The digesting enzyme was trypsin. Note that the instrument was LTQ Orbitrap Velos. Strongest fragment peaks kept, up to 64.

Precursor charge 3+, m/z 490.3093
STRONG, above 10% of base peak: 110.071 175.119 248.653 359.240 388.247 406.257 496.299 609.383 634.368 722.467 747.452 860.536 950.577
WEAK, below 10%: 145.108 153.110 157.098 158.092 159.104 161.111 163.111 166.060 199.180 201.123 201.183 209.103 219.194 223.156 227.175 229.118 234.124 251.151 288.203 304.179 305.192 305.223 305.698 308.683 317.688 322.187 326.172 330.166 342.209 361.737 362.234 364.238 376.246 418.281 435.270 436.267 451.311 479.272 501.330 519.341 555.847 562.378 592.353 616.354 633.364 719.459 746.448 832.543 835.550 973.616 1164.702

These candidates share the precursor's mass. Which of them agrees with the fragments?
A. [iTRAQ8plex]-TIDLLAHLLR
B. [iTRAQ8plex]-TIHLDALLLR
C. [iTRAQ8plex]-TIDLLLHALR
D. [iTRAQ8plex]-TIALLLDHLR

C
b and y ions matched to peaks: 14 for A, 5 for B, 19 for C and 5 for D.

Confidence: 99%
Ion assignments:
110.071,imm(H)
158.092,y1-NH3
175.119,y1
199.180,int. LL-CO
201.123,int. ID-CO
209.103,int. HA
223.156,int. LH-CO
227.175,int. LL
229.118,int. ID
248.653,y4(2+)
251.151,int. LH
288.203,y2
305.192,y5(2+)
322.187,int. LHA
359.240,y3
361.737,y6(2+)
406.257,b1
418.281,y7(2+)
435.270,int. LLHA
479.272,y4-NH3
496.299,y4
501.330,b2-H2O
519.341,b2
555.847,b7(2+)
592.353,y5-NH3
609.383,y5
616.354,b3-H2O
634.368,b3
719.459,a4
722.467,y6
747.452,b4
832.543,a5
835.550,y7
860.536,b5
950.577,y8
973.616,b6